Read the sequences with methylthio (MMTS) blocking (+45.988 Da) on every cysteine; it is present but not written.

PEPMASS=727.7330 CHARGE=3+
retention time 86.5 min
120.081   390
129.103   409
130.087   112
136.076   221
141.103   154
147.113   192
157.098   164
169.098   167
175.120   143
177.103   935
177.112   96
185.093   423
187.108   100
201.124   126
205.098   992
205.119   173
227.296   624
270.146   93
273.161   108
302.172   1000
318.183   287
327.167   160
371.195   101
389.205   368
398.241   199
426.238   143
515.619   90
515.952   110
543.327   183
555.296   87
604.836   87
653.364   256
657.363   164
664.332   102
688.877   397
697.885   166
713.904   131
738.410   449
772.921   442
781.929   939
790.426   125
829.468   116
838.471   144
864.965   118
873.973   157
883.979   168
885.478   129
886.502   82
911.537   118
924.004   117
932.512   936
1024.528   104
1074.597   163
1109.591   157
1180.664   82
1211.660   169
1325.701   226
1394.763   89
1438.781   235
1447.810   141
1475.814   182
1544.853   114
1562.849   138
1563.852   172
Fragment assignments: 205.119 (y2+); 302.172 (y3+); 389.205 (y4+); 911.537 (y9+); 1074.597 (y10+); 1211.660 (y11+); 1325.701 (y12+); 1438.781 (y13+); 883.979 (y17++); 932.512 (y18++); 205.098 (b2+); 318.183 (b3+); 187.108 (y2-H2O+); 371.195 (y4-H2O+); 924.004 (y18-NH3++); 177.103 (a2+); 129.103 (int GV-CO); 141.103 (int PA-CO); 157.098 (int GV); 169.098 (int PA); 185.093 (int SP); 270.146 (int PAT); 327.167 (int PATG); 426.238 (int PATGV); 120.081 (imm. F); 136.076 (imm. Y)
Peptide call: GFLPATGVLNHYRPVAVSPSV
Confidence: almost certain
Runners-up: none found
Chemical formula: C101H157N27O27
Calculated monoisotopic mass: 2180.1742 Da
Mass error: +1.4 ppm
Explained intensity: 54%
Backbone bonds with an ion: 11 of 20
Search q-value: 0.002
Observed mass: 2180.177 Da

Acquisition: Species: Arabidopsis thaliana. The sample: strain: Col-0; material: seedlings, 7-day-old; extract: streptavidin pull-down of biotinylated proteins, on-bead trypsin digest. Enzymatic digestion was performed using trypsin. Fragment spectra were generated by HCD and measured on Orbitrap Exploris 480.